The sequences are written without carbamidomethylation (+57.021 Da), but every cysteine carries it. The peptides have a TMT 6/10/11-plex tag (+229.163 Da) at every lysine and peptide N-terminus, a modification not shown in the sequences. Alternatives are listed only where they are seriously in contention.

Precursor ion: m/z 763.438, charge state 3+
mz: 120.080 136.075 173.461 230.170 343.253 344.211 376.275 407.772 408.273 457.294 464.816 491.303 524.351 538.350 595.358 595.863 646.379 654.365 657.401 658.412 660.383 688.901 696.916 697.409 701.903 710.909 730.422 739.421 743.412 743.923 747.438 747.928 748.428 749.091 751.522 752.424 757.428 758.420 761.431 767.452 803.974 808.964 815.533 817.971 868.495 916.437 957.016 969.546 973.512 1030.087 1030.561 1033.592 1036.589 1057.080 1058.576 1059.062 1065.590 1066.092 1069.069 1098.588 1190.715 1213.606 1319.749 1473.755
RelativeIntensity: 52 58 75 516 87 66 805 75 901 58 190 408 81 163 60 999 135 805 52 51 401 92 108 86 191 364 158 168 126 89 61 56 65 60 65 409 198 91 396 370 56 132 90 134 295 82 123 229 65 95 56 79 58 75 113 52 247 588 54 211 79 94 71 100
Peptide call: LKDLFDETTLYDK (very strong, 99%)
Molecular formula: C97[13C]12H173N18[15N]3O31; Calculated mass: 2287.2920 Da; Matched intensity: 72%; Cleavages seen: 11 of 12; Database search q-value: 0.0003; Precursor neutral mass: 2287.292 Da; Order taken from the database: K2-D3
Explained peaks: {"y1": 376.275, "y2": 491.303, "y3": 654.365, "y4": 767.452, "y5": 868.495, "y6": 969.546, "y7": 1098.588, "y8": 1213.606, "y10": 1473.755, "b1": 343.253, "b3": 815.533, "b3^2+": 408.273, "b4^2+": 464.816, "b5^2+": 538.350, "b6": 1190.715, "b6^2+": 595.863, "b7": 1319.749, "b7^2+": 660.383, "b8^2+": 710.909, "b9^2+": 761.431, "b10^2+": 817.971, "b12^2+": 957.016, "b8-H2O^2+": 701.903, "b9-H2O^2+": 752.424, "b10-H2O^2+": 808.964, "precursor-H2O^3+": 757.428, "immonium F": 120.080, "immonium Y": 136.075, "whole tag": 230.170}

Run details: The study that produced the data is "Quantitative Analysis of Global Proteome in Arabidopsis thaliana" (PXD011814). The analysed material came from Arabidopsis thaliana. The sample: material: seedling. The peptides come from proteins digested with trypsin. The peptide ions were fragmented by HCD; the mass spectrometer was Q Exactive.